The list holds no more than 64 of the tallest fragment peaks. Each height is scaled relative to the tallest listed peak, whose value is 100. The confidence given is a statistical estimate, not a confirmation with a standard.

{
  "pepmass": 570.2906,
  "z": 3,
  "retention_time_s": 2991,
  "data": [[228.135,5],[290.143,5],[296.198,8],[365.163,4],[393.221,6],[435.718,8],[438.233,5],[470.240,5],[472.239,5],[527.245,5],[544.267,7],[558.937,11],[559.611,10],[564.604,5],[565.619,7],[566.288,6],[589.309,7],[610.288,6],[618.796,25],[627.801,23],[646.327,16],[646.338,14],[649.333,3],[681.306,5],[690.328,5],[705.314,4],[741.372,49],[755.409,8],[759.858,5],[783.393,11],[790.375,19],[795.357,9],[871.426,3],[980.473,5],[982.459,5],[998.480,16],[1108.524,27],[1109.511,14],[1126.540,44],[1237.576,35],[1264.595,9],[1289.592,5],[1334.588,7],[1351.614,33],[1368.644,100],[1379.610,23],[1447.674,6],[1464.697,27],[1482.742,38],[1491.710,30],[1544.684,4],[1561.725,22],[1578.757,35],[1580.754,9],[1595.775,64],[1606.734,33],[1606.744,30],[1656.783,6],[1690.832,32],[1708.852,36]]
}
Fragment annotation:
- y2 +DR, 290.143
- y4 +WI, 589.309
- y5 +G, 646.327
- y6 +H, 783.393
- y7++ +S, 435.718
- y8 +Q, 998.480
- y9 +Q, 1126.540
- y10++ +Q, 627.801
- y11 +N, 1368.644
- y12++ +L, 741.372
- y13 +N, 1595.775
- b2 +LN, 228.135
- y8-H2O, 980.473
- y9-H2O, 1108.524
- y9-NH3, 1109.511
- y10-NH3, 1237.576
- y10-H2O++, 618.796
- y11-NH3, 1351.614
- y12-NH3, 1464.697
- y13-NH3, 1578.757
- b4-NH3, 438.233
- b5-NH3, 566.288
- b11-NH3, 1289.592
- precursor-NH3+++, 564.604
- precursor, 1708.852
- internal NLNQ, 470.240
Assignment: LNLNQQQSHGWIDR
Conf.: 99%
Also possible: none
Calculated mass: 1707.8441 Da | Share of listed intensity explained: 60% | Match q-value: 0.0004 | Residues the ladder does not order: W11-I12, D13-R14

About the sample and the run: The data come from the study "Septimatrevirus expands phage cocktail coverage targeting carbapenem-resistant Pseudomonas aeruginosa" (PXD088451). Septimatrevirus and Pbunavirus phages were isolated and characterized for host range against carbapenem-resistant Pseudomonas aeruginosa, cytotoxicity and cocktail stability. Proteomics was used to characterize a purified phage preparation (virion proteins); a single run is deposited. Proteolysis was carried out with trypsin. What were the spectra measured on? timsTOF HT.